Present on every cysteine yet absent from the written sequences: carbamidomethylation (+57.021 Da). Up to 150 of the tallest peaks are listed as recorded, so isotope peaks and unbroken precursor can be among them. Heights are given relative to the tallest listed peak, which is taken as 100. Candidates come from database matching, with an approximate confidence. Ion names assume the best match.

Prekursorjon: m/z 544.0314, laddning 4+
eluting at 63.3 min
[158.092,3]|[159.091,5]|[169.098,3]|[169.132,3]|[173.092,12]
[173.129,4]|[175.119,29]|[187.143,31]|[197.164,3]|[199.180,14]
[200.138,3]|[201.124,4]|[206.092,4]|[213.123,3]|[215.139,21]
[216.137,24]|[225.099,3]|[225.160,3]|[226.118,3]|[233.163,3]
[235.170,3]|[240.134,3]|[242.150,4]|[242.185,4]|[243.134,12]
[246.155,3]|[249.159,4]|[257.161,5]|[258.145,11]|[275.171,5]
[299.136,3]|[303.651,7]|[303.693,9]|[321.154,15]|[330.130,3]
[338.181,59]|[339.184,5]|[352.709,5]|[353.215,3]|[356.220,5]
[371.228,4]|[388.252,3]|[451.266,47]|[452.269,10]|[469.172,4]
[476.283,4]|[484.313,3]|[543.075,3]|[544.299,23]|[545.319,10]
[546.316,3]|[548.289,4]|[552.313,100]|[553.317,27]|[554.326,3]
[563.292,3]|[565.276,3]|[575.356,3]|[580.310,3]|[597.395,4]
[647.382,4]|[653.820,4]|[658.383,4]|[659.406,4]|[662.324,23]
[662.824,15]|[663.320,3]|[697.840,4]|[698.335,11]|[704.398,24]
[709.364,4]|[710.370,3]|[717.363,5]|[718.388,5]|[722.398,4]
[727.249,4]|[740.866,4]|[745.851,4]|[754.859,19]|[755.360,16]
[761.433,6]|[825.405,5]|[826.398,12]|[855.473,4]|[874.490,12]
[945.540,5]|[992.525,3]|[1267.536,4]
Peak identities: 175.119 y1 +R | 338.181 y2 +Y | 451.266 y3 +I | 552.313 y4 +T | 242.185 b2 +KL | 371.228 b3 +E | 484.313 b4 +L | 597.395 b5 +I | 855.473 b7 +EE | 662.324 b11++ | 697.840 b12++ +A | 754.859 b14++ +GG | 158.092 y1-NH3 | 321.154 y2-NH3 | 647.382 y5-H2O | 704.398 y6-H2O | 352.709 y6-H2O++ | 761.433 y7-H2O | 225.160 b2-NH3 | 745.851 b14-H2O++ | 187.143 int LT-CO | 215.139 int LT | 225.099 int HS | 243.134 int LE | 339.184 y2 M+1 | 452.269 y3 M+1 | 553.317 y4 M+1 | 662.824 b11++ M+1 | 663.320 b11++ M+2 | 755.360 b14++ M+1
What it could be: {"KLELIEEHSEDAGGLTIYR": "99%"}
Mods: none | Formula: C95H153N25O33 | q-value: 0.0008 | From protein: Threonine--tRNA ligase (thrS, Q8DT12) | Location: 155-173 | Taxon: Streptococcus mutans | Specificity: one end was not made by the enzyme

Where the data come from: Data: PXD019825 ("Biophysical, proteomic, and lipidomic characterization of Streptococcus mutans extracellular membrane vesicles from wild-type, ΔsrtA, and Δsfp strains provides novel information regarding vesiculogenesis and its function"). Source organism: Streptococcus mutans serotype C. Sample conditions: material: cytoplasmic membrane; medium: Terleckyj defined medium; genotype: wild type. Digestion of the proteins employed trypsin. Source instrument: Q Exactive HF.